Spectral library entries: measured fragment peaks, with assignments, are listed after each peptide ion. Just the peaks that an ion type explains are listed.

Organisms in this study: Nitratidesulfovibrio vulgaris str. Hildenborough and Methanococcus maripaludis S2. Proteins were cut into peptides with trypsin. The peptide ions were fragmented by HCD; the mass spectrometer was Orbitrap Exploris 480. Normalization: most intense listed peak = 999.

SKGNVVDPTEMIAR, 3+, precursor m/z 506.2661
[
102.055 ... 212 (imm E)
104.053 ... 233 (imm M)
175.120 ... 576 (y1)
216.136 ... 225 (b2)
246.158 ... 254 (y2)
271.142 ... 240 (internal GNV)
359.238 ... 330 (y3)
387.200 ... 216 (b4)
409.216 ... 655 (y7²⁺)
469.245 ... 231 (b5-NH3)
486.269 ... 876 (b5)
490.283 ... 907 (y4)
601.311 ... 242 (y5-H2O)
619.325 ... 999 (y5)
700.367 ... 813 (b7)
720.375 ... 664 (y6)
799.410 ... 476 (y7-H2O)
817.429 ... 811 (y7)
932.450 ... 394 (y8)
]
Estimated confidence: high, 99%

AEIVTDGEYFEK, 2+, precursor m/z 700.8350
[
102.055 ... 91 (imm E)
129.103 ... 337 (y1-H2O)
130.086 ... 82 (y1-NH3)
147.113 ... 196 (y1)
173.092 ... 279 (a2)
201.088 ... 744 (b2)
258.144 ... 129 (y2-H2O)
276.156 ... 100 (y2)
314.172 ... 506 (b3)
423.224 ... 152 (y3)
586.291 ... 135 (y4)
988.425 ... 999 (y8)
1087.498 ... 594 (y9)
1200.583 ... 197 (y10)
]
Estimated confidence: high, 99%

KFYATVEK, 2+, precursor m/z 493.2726
[
101.108 ... 43 (a1)
102.055 ... 72 (imm E)
120.081 ... 68 (imm F)
129.102 ... 999 (y1-H2O)
130.087 ... 117 (y1-NH3)
136.076 ... 25 (imm Y)
147.113 ... 224 (y1)
201.125 ... 24 (internal TV)
258.144 ... 121 (y2-H2O)
276.155 ... 139 (y2)
311.139 ... 34 (internal FY)
318.146 ... 35 (internal YAT-H2O)
336.156 ... 47 (internal YAT)
375.223 ... 94 (y3)
382.179 ... 28 (internal FYA)
421.224 ... 26 (b3-H2O)
435.225 ... 34 (internal YATV)
439.235 ... 40 (b3)
458.268 ... 24 (y4-H2O)
476.273 ... 119 (y4)
483.226 ... 49 (internal FYAT)
484.759 ... 245 (parent-NH3²⁺)
510.274 ... 25 (b4)
547.311 ... 168 (y5)
593.310 ... 29 (b5-H2O)
611.321 ... 62 (b5)
692.369 ... 97 (b6-H2O)
821.409 ... 24 (b7-H2O)
839.427 ... 87 (b7)
857.443 ... 742 (y7)
]
Estimated confidence: high, 99%

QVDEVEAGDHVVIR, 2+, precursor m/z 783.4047
[
101.072 ... 49 (a1)
102.056 ... 65 (imm E)
110.072 ... 43 (imm H)
175.120 ... 213 (y1)
200.140 ... 415 (a2)
201.125 ... 49 (internal EV-CO)
210.126 ... 56 (b2-H2O)
211.108 ... 61 (b2-NH3)
228.135 ... 162 (b2)
229.120 ... 42 (internal EV)
245.078 ... 229 (internal DE)
288.203 ... 89 (y2)
325.151 ... 85 (b3-H2O)
326.136 ... 155 (b3-NH3)
343.165 ... 58 (b3)
344.147 ... 84 (internal VDE)
387.274 ... 161 (y3)
433.750 ... 56 (y8²⁺)
454.196 ... 142 (b4-H2O)
455.180 ... 230 (b4-NH3)
472.204 ... 234 (b4)
486.342 ... 79 (y4)
498.271 ... 63 (y9²⁺)
547.804 ... 65 (y10²⁺)
553.259 ... 78 (b5-H2O)
603.321 ... 40 (y11-H2O²⁺)
612.328 ... 61 (y11²⁺)
623.401 ... 380 (y5)
669.839 ... 163 (y12²⁺)
682.307 ... 49 (b6-H2O)
700.315 ... 40 (b6)
719.378 ... 54 (y13²⁺)
738.428 ... 92 (y6)
774.397 ... 999 (parent-H2O²⁺)
795.452 ... 450 (y7)
866.490 ... 566 (y8)
977.524 ... 94 (y9-H2O)
978.507 ... 39 (y9-NH3)
995.531 ... 913 (y9)
1094.602 ... 355 (y10)
1162.508 ... 37 (b11-NH3)
1205.629 ... 37 (y11-H2O)
1223.645 ... 139 (y11)
1338.668 ... 543 (y12)
]
Estimated confidence: high, 99%

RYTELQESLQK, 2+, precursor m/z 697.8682
[
101.071 ... 254 (imm Q)
102.055 ... 54 (imm E)
129.102 ... 485 (y1-H2O)
130.087 ... 214 (y1-NH3)
147.113 ... 437 (y1)
173.129 ... 71 (internal SL-CO)
201.124 ... 55 (internal SL)
242.151 ... 87 (internal LQ)
257.161 ... 272 (y2-H2O)
258.145 ... 429 (y2-NH3)
275.172 ... 319 (y2)
388.256 ... 127 (y3)
396.208 ... 135 (b6²⁺)
460.728 ... 195 (b7²⁺)
475.289 ... 274 (y4)
495.238 ... 210 (b8-H2O²⁺)
504.245 ... 171 (b8²⁺)
550.263 ... 232 (b4)
604.332 ... 95 (y5)
663.347 ... 323 (b5)
688.863 ... 215 (parent-H2O²⁺)
689.357 ... 791 (parent-NH3²⁺)
791.405 ... 418 (b6)
845.469 ... 69 (y7)
892.456 ... 147 (a7)
920.449 ... 539 (b7)
989.473 ... 287 (b8-H2O)
990.462 ... 128 (b8-NH3)
1007.482 ... 685 (b8)
1092.570 ... 559 (a9)
1120.565 ... 999 (b9)
1220.628 ... 162 (y10-H2O)
1221.604 ... 73 (y10-NH3)
1238.626 ... 53 (y10)
1248.626 ... 596 (b10)
]
Estimated confidence: high, 99%

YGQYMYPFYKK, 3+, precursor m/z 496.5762
[
101.071 ... 157 (imm Q)
104.053 ... 98 (imm M)
120.081 ... 142 (imm F)
129.103 ... 133 (y1-H2O)
136.076 ... 999 (imm Y)
221.093 ... 40 (b2)
275.209 ... 46 (y2)
341.700 ... 129 (y5²⁺)
349.152 ... 206 (b3)
408.193 ... 65 (internal YPF)
423.236 ... 43 (y6²⁺)
438.275 ... 74 (y3)
484.222 ... 53 (a4)
512.214 ... 91 (b4)
536.288 ... 48 (internal PFYK)
585.343 ... 96 (y4)
643.263 ... 60 (b5)
682.395 ... 426 (y5)
845.460 ... 126 (y6)
976.506 ... 53 (y7)
1139.562 ... 54 (y8)
]
Estimated confidence: high, 99%